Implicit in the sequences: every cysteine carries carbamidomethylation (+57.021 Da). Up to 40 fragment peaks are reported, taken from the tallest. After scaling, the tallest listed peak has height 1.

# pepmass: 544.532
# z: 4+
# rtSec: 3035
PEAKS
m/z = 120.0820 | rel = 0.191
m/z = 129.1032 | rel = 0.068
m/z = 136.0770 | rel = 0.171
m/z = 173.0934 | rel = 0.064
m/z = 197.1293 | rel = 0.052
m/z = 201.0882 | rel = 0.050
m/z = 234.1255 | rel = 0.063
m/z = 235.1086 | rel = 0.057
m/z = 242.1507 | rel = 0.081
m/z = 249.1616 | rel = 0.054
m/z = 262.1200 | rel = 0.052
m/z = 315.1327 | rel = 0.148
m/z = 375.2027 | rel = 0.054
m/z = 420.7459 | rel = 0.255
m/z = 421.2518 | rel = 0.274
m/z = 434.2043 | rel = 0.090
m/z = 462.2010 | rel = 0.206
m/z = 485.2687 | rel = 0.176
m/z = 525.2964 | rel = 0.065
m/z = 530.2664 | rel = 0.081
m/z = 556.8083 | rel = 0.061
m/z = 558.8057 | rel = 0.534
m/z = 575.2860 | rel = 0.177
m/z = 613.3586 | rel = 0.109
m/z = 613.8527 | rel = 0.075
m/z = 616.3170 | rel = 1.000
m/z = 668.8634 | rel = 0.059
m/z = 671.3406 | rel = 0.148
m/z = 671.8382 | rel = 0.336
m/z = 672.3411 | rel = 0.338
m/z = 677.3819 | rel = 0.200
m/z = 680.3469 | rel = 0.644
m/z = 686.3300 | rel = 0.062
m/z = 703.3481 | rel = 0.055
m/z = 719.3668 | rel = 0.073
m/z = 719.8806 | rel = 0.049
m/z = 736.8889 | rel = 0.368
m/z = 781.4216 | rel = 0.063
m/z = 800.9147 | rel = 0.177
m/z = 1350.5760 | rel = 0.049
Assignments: 420.7459 [y7++]; 485.2687 [y8++ +E]; 558.8057 [y9++ +F]; 616.3170 [y10++ +D]; 680.3469 [y11++ +Q]; 736.8889 [y12++ +I]; 800.9147 [y13++ +Q]; 201.0882 [b2 +AE]; 315.1327 [b3 +N]; 462.2010 [b4 +F]; 575.2860 [b5 +L]; 703.3481 [b6 +Q]; 525.2964 [y4-NH3]; 671.3406 [y11-H2O++]; 671.8382 [y11-NH3++]; 173.0934 [a2]; 434.2043 [a4]; 234.1255 [int. NF-CO]; 242.1507 [int. LQ]; 262.1200 [int. NF]; 375.2027 [int. NFL]; 120.0820 [imm. F]; 421.2518 [y7++ iso1]; 672.3411 [y11-NH3++ iso1]
Sequences that fit:
  AENFLQIQDFEGLQNRPR: near certain
Chemical formula: C95H147N29O30; Matched intensity: 81%; Bond coverage: 10 of 17; Source protein: NUAK family SNF1-like kinase 1 (NUAK1, O60285); Location: 604-621; Species: Homo sapiens; Order not fixed by the main ion series: A1-E2, G12-R18

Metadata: Sample: Homo sapiens. The spectra were recorded with HCD fragmentation.